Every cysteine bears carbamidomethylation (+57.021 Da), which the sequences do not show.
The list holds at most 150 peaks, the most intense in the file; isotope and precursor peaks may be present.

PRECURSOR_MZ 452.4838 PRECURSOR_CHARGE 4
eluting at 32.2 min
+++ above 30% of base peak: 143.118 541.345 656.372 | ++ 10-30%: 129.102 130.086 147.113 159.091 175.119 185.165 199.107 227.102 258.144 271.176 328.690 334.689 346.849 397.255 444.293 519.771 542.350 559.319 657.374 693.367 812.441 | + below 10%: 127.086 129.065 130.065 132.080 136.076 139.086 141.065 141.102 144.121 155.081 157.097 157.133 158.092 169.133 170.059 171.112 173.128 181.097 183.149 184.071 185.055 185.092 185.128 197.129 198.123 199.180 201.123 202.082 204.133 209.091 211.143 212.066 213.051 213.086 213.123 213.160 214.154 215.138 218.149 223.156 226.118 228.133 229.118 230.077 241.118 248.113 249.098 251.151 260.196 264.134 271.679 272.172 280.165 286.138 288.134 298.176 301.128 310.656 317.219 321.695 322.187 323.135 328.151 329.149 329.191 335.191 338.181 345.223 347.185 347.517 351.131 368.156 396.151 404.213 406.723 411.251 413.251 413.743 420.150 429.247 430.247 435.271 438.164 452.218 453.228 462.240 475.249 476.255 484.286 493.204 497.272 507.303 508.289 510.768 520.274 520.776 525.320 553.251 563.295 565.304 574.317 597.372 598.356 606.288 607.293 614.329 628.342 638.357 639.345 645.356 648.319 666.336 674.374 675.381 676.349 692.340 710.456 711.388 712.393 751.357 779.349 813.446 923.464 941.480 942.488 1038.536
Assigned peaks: y(1) +K (147.113) | y(2) +L (260.196) | y(3) +H (397.255) | y(5) +WQ (711.388) | y(6) +T (812.441) | y(6)++ (406.723) | y(7) +E (941.480) | y(8) +P (1038.536) | y(8)++ (519.771) | y(8)+++ (346.849) | b(2) +ND (230.077) | y(1)-H2O (129.102) | y(1)-NH3 (130.086) | y(4)-H2O (507.303) | y(4)-NH3 (508.289) | y(7)-H2O (923.464) | y(7)-H2O++ (462.240) | y(8)-H2O++ (510.768) | b(2)-H2O (212.066) | b(2)-NH3 (213.051) | a(2) (202.082) | W immonium (159.091) | y(8)+++ iso1 (347.185) | y(8)+++ iso2 (347.517) | y(8)++ iso1 (520.274) | y(8)++ iso2 (520.776) | y(5) iso1 (712.393) | y(6) iso1 (813.446) | y(7) iso1 (942.488)
Peptide matches:
* NDNKPLSPETWQHLK, almost certain, 99%
Elemental formula: C80H123N23O25
Precursor mass error: +0.0 ppm
Bond coverage: 8 of 14
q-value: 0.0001
Species: Escherichia coli
Neutral mass: 1805.906 Da

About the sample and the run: The sample is from Escherichia coli. Proteins were proteolysed with trypsin. Spectra were acquired by HCD fragmentation; the instrument was Q Exactive.